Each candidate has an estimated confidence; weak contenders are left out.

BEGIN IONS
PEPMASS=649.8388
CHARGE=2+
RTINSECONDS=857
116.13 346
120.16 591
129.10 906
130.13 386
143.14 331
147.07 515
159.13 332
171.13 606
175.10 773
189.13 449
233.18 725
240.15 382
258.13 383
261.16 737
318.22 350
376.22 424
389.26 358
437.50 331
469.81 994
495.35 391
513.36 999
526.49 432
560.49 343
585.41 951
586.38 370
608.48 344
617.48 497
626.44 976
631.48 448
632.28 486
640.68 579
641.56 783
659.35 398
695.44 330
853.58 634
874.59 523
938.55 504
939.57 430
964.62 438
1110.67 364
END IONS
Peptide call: STEQNILHTQK
Confidence: 0.99
PTMs: none
Calculated monoisotopic mass: 1297.6626 Da
Matched intensity: 28%
Bonds covered: 7 of 10
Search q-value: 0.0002
Protein: 6-phosphogluconolactonase (pgl, P57380)
Precursor neutral mass: 1297.663 Da
Explained peaks: 513.36 = y4; 626.44 = y5; 853.58 = y7; 171.13 = b2-H2O; 640.68 = precursor-H2O^2; 147.07 = y1; 189.13 = b2; 376.22 = y3; 1110.67 = y9; 318.22 = b3

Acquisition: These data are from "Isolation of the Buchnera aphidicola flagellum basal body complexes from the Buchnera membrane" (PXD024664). The sample originates from Buchnera aphidicola str. APS (Acyrthosiphon pisum). Digestion of the proteins employed trypsin. Spectrometer: Orbitrap Fusion. Fragment tolerance: 0.5 m/z.